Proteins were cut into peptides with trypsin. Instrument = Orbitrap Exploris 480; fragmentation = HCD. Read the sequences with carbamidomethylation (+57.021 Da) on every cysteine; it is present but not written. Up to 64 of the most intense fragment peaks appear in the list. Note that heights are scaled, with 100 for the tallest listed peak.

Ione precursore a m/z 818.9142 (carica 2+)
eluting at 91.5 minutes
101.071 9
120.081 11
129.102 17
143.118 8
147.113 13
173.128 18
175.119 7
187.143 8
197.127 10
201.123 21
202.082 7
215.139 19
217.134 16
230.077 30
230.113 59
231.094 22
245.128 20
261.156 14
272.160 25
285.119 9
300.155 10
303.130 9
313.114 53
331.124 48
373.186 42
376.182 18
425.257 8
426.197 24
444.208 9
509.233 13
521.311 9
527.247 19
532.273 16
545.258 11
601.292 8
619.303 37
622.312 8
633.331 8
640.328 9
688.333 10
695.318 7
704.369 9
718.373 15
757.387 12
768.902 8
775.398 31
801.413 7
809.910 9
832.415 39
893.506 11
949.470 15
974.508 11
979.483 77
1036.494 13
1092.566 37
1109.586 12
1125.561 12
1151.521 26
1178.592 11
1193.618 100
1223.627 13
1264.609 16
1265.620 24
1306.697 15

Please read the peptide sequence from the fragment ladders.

Precursor at m/z 818.9142 and 2+, hence neutral mass 1635.814 Da.

The y-ion series, read from the C-terminus, with a start of 19.018 (water plus a proton):
y1 147.113: +128.095 = K
y? 261.156: +114.043 = tentatively N, or G + G
y? 376.182: +115.026 = D
y? 532.273: +156.091 = possibly R, or G + V (order not shown)
y? 619.303: +87.030 = S
y? 718.373: +99.070 = V
y? 832.415: +114.042 = N
y? 979.483: +147.068 = F
y? 1092.566: +113.083 = L/I
y? 1193.618: +101.052 = T
y? 1306.697: +113.079 = L/I
Going from the last y ion to the whole peptide (MH+): 330.12 = residues not identified by this step

Starting from a proton (1.007), the b series reads from the N-terminus:
b2 230.077: +229.070 = possibly D + N (order not shown)
b3 331.124: +101.047 = T
b4 444.208: +113.084 = L/I
b5 545.258: +101.050 = T

Together the steps give [229.070]TLTLFNVS[156.091]D[114.043]K, with each open stretch written as its mass. Read L as L or I.

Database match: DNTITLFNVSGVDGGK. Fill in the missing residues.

DN weighs 229.070, for the gap of 229.070.
GV weighs 156.090, for the gap of 156.091.
GG weighs 114.043, for the gap of 114.043.
Peptide mass: 1635.810 Da (calculated).

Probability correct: 99%
Peaks accounted for: 1193.618 (y(12)), 979.483 (y(10)), 313.114 (b(3)-H2O), 331.124 (b(3)), 832.415 (y(9)), 1092.566 (y(11)), 619.303 (y(7)), 230.077 (b(2)), 426.197 (b(4)-H2O), 215.139 (internal-TI), 527.247 (b(5)-H2O), 376.182 (y(4)), 129.102 (y(1)-H2O), 532.273 (y(6)), 718.373 (y(8)), 1306.697 (y(13)), 261.156 (y(3)), 147.113 (y(1)), 120.081 (Imm-F), 545.258 (b(5)), 197.127 (internal-TI-H2O), 640.328 (b(6)-H2O), 809.910 (precursor-H2O^2+), 303.130 (a(3)), 444.208 (b(4)), 187.143 (internal-TI-CO), 601.292 (y(7)-H2O), 202.082 (a(2))